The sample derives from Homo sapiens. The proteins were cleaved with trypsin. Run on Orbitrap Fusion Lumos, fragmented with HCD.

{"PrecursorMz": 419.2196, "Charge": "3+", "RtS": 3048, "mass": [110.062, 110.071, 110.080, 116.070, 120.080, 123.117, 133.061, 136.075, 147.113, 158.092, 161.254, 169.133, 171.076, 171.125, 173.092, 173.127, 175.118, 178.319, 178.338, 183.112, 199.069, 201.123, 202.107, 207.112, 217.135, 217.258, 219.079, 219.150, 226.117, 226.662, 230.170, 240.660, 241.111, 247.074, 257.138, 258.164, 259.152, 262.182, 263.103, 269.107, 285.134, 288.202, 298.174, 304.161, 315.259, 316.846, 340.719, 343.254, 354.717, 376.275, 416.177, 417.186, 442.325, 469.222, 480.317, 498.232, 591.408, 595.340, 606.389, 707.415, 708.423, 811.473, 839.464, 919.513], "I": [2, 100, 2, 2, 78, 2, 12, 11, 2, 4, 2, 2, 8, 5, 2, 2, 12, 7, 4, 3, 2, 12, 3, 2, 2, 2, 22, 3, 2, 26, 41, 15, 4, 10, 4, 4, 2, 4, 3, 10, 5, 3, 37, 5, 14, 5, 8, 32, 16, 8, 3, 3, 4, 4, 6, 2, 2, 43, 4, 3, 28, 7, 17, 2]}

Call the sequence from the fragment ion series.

Precursor m/z 419.2196, charge 3+, neutral mass 1254.637 Da.

b series, reading in from the N-terminus, initial value a proton (1.007):
b1 343.254: +342.247 = L/I with the terminal +229.16
b2 480.317: +137.063 = H
b3 595.340: +115.023 = D
b4 708.423: +113.083 = L/I
b5 839.464: +131.041 = M
Step from the last b ion to MH+ less water: 398.17 = a stretch that the mass alone does not identify

The steps fix [TMT6plex]-LHDLM<398.17>, where a mass stands for residues that they leave open. Leu and Ile weigh the same, so both are written L.

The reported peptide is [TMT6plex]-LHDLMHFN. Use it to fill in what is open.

Gap 398.17 -> HFN (398.170)
Peptide mass: 1254.638 Da (calculated).

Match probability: 0.90
Peak annotations:
imm. H: 110.071
imm. F: 120.080
y1: 133.061
tag ion: 230.170
b2^2: 240.660
MH-CO internal: 241.111
HF-CO internal: 257.138
y2-NH3: 263.103
MH internal: 269.107
HF internal: 285.134
b3^2: 298.174
a1: 315.259
b1: 343.254
b4^2: 354.717
MHF internal: 416.177
y3: 417.186
b2: 480.317
b3: 595.340
b4: 708.423
a5: 811.473
b5: 839.464